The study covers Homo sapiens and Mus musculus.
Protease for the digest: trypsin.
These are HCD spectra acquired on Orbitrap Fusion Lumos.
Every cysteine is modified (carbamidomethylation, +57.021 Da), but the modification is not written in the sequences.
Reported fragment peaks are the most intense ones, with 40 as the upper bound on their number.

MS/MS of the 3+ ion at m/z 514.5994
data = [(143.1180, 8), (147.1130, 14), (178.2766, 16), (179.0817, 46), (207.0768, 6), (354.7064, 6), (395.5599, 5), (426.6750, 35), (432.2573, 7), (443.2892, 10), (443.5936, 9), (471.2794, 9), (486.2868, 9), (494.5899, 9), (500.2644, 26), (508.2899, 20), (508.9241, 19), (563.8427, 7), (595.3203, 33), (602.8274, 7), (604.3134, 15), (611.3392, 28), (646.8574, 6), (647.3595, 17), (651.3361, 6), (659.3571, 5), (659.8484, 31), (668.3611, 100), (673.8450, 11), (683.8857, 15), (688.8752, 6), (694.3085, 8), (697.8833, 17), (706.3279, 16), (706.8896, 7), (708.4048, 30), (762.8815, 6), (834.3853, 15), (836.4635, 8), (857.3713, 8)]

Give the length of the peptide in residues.
It has 12 residues.

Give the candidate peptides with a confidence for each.
[Carbamyl]-YNSRAAQLYREK [highly likely, 90%]

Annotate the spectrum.
147.1130 is y1 | 179.0817 is a1 | 207.0768 is b1 | 354.7064 is y5(2+) | 432.2573 is y3 | 508.9241 is precursor-NH3(3+) | 595.3203 is y4 | 602.8274 is y10-NH3(2+) | 611.3392 is y10(2+) | 659.3571 is y11-H2O(2+) | 659.8484 is y11-NH3(2+) | 668.3611 is y11(2+) | 706.3279 is b6 | 708.4048 is y5 | 834.3853 is b7 | 836.4635 is y6